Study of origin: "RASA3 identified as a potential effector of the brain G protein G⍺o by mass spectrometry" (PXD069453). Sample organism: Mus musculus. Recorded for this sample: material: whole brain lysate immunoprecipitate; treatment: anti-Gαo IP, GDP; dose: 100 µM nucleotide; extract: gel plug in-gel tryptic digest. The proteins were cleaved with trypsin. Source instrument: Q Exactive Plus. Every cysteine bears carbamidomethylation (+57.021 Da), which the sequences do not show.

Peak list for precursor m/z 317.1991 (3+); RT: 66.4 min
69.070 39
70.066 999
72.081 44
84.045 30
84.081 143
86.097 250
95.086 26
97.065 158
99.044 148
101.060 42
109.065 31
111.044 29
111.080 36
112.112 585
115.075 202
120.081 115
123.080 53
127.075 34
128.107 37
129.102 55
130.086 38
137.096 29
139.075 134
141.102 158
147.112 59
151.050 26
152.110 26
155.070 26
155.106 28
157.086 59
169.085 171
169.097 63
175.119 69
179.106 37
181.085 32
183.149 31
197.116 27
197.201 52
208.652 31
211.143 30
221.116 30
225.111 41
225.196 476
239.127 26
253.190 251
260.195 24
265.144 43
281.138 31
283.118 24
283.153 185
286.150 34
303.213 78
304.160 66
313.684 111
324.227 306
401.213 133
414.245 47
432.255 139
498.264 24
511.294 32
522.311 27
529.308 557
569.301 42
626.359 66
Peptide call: ILPPEPRK, probability 0.75; alternatively ILPPPERK, probability 0.05; alternatively something unlisted, probability 0.20
These differ by one swap of neighbours.
Peak assignments under the best match: 147.112 (y1 +K), 303.213 (y2 +R), 152.110 (y2++), 529.308 (y4 +EP), 626.359 (y5 +P), 313.684 (y5++), 324.227 (b3 +ILP), 129.102 (y1-H2O), 130.086 (y1-NH3), 511.294 (y4-H2O), 70.066 (immonium P), 84.045 (immonium E-H2O), 84.081 (immonium K-NH3), 86.097 (immonium L/I)